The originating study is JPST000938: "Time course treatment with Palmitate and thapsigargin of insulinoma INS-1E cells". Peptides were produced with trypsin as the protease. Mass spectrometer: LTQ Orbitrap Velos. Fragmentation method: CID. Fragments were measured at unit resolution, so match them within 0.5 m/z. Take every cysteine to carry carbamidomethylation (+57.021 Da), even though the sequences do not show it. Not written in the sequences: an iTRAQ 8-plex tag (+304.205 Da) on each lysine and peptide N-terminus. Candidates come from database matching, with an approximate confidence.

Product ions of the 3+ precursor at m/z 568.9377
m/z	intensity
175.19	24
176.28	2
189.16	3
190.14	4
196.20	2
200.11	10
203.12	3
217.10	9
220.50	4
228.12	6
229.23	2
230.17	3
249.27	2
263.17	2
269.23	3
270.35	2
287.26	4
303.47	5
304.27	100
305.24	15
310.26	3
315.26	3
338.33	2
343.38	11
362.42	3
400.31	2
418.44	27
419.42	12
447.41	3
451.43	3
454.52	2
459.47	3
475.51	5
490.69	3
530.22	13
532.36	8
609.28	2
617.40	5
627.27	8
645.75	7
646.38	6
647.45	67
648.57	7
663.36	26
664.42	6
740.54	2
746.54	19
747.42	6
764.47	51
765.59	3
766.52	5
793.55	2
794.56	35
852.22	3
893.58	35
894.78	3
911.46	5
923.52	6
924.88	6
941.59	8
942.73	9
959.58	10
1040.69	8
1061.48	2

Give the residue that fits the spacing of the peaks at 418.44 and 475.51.
Subtraction gives 57.07, which matches the residue mass of glycine (G) (57.02).

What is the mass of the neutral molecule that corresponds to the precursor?
A neutral mass of 1703.791 Da follows from (m/z − 1.00728) × 3.

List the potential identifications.
LGGDFFTDEDER
Estimated confidence: 99%
Also possible: -

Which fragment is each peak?
y1 175.19 | y2-NH3 287.26 | y2 304.27 | b1 418.44 | b2 475.51 | y8++ or y4-H2O 530.22 | b3 532.36 | y5-NH3 646.38 | b4 647.45 | b4 M+1 648.57 | y5 663.36 | y5 M+1 664.42 | y6 764.47 | y6 M+1 765.59 | b5 794.56 | y7 911.46 | b6 941.59